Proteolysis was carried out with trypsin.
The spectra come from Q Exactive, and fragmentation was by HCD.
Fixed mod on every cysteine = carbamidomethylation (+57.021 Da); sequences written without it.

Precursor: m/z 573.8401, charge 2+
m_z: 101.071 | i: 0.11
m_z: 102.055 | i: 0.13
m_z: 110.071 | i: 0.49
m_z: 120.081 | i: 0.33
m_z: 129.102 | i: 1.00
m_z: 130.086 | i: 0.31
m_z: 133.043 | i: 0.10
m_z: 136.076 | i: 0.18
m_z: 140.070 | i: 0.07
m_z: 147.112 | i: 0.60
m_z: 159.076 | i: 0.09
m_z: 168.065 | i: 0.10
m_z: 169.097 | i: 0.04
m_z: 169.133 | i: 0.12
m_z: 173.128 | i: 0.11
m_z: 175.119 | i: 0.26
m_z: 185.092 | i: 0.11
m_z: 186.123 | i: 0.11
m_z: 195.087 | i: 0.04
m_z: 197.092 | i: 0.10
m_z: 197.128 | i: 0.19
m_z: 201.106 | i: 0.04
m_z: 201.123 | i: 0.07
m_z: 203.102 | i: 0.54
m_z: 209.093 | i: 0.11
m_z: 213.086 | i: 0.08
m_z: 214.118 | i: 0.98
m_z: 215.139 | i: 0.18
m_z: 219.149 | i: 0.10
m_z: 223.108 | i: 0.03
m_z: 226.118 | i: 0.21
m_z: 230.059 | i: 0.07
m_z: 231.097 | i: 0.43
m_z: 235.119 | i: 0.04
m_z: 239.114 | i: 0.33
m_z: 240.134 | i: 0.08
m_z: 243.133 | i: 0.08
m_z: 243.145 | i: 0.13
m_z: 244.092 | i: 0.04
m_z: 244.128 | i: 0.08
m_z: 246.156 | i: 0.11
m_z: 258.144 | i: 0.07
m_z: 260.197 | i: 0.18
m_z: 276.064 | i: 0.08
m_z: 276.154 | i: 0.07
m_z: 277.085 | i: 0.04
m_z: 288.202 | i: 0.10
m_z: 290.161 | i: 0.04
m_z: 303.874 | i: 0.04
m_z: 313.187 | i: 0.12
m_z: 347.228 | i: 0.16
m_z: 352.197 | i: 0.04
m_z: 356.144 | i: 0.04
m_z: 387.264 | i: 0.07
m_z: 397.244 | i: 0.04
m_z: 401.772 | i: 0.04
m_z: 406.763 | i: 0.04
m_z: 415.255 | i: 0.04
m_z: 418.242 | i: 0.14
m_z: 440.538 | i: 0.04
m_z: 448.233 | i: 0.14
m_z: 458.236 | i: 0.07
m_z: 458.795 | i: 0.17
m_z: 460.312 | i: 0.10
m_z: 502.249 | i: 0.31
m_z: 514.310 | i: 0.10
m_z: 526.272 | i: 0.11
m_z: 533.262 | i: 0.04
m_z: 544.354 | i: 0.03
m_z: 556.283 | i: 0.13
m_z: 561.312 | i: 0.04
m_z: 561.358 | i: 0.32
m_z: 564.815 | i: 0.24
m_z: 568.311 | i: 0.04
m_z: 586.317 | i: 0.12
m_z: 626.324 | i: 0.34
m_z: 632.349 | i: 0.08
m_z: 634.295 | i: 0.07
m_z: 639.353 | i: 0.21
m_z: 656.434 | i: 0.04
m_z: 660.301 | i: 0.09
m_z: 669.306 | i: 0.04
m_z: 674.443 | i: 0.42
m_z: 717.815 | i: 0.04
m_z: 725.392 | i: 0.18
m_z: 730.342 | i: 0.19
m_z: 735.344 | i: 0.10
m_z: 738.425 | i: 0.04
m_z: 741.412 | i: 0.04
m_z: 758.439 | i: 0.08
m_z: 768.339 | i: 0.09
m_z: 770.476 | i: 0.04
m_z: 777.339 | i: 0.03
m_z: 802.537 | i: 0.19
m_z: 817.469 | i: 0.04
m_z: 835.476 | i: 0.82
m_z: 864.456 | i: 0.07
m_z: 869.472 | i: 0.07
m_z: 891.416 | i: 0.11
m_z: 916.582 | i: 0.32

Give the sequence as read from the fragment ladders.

The uncharged mass of the precursor at m/z 573.8401 (2+) is 1145.666 Da.

y series, reading in from the C-terminus, initial value water plus a proton (19.018):
y1 147.112: +128.094 = K
y2 260.197: +113.085 = L/I
y3 347.228: +87.031 = S
y4 460.312: +113.084 = L/I
y5 561.358: +101.046 = T
y6 674.443: +113.085 = L/I
y7 802.537: +128.094 = K
y8 916.582: +114.045 = N
Last y ion to whole peptide (MH+): 230.09 = a gap (could be E + T, or M + V, in either order)

Here is the b series, read from the N-terminus and starting from a proton (1.007):
b2 231.097: +230.090 = a gap (could be E + T, or M + V, in either order)
b ion 586.317: +355.220 = residues left unassigned

Putting the steps together: [230.090 Da]NKLTLSLK. This is not a full sequence. Leu and Ile weigh the same, so both are written L.

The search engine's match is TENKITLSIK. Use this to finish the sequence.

230.090 = TE (calculated 230.090)
Its calculated mass is 1145.666 Da, and the precursor gives 1145.666.

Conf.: very high, 99%
Ion assignments: 147.112 is y1, 260.197 is y2, 347.228 is y3, 460.312 is y4, 561.358 is y5, 674.443 is y6, 802.537 is y7, 401.772 is y7(2+), 916.582 is y8, 458.795 is y8(2+), 231.097 is b2, 586.317 is b5, 129.102 is y1-H2O, 130.086 is y1-NH3, 656.434 is y6-H2O, 514.310 is y9-H2O(2+), 213.086 is b2-H2O, 568.311 is b5-H2O, 869.472 is b8-H2O, 203.102 is a2, 415.255 is int ITLS, 102.055 is E immonium
Likely interfering peptide: VNVPVIGGHAGK, charge 2, m/z 574.33; its peaks: 214.118 is b2, 313.187 is b3, 526.272 is y6, 639.353 is y7, 738.425 is y8, 835.476 is y9